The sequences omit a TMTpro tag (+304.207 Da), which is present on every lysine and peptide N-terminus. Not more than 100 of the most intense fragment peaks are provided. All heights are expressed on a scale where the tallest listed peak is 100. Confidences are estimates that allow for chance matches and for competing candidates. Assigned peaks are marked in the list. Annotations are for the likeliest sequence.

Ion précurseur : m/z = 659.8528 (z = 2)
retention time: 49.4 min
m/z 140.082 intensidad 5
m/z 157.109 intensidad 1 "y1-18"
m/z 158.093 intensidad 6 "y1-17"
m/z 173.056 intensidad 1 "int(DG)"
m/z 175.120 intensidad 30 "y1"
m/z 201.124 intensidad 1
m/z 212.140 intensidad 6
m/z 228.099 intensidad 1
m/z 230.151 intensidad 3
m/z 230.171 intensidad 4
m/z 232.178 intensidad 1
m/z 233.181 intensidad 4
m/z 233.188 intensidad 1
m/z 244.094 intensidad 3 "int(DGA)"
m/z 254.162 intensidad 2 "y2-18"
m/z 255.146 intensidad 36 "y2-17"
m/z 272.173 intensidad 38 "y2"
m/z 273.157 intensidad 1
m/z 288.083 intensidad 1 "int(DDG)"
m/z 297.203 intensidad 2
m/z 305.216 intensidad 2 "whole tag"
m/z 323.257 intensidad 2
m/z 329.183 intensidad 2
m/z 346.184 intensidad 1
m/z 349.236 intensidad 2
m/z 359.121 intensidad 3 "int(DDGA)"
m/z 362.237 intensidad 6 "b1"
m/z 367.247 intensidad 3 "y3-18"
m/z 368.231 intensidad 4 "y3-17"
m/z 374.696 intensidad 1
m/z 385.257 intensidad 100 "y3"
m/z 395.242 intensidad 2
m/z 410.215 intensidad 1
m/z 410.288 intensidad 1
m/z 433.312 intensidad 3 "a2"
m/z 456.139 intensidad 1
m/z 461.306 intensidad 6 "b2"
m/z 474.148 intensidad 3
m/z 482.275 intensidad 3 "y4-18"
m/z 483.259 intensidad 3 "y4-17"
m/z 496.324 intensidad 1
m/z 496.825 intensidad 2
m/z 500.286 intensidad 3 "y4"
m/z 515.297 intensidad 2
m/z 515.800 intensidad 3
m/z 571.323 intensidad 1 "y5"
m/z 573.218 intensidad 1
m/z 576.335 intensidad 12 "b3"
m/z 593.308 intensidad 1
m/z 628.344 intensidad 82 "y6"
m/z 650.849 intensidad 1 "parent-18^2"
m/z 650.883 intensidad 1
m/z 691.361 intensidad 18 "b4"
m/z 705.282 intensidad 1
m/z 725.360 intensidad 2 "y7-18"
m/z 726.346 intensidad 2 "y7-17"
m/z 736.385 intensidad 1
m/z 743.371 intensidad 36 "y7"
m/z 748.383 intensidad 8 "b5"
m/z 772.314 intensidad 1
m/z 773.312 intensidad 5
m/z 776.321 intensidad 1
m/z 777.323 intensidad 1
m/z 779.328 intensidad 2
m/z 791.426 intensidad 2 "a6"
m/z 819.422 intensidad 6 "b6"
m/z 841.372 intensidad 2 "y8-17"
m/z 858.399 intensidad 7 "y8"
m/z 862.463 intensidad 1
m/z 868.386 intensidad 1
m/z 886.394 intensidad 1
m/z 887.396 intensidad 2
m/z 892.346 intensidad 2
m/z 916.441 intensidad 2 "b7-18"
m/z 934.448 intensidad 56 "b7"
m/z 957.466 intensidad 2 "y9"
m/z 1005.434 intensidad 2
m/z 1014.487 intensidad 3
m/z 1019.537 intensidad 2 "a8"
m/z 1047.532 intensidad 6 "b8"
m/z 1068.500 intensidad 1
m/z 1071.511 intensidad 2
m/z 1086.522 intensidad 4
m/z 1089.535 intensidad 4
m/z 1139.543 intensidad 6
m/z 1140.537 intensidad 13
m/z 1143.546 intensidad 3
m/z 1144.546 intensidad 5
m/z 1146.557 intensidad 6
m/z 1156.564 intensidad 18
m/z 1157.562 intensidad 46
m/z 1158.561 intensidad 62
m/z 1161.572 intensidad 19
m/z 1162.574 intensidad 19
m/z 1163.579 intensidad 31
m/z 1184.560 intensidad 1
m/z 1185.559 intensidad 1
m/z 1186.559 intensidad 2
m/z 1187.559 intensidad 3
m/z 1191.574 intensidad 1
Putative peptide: GVDDGADIPR
Assignment confidence: very high, 99%
Modified residues: only the fixed ones
Chemical formula: C49[13C]7H92N14[15N]2O20
Theoretical neutral mass: 1317.6849 Da
Mass error: +4.6 ppm
Matched intensity: 60%
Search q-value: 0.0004
Protein match: IQ motif and SEC7 domain-containing protein 3 (Iqsec3, Q3TES0)
Residues: 819-828
Organism: Mus musculus
Precursor neutral mass: 1317.691 Da
Order not shown by the fragments: none

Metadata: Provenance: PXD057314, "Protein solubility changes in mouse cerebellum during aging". The origin of the sample is Mus musculus. The study examines how protein solubility in mouse cerebellum changes with age, profiling soluble and insoluble (insolubilome) tissue fractions. Samples were pooled in one 18-plex TMT set, and each run is one basic pH reverse phase fraction of that pooled mix. Conditions of this sample: run type: fraction series; material: cerebellum; fraction: 20. The protease here was trypsin. Fragmentation by HCD; spectra measured on Orbitrap Exploris 480.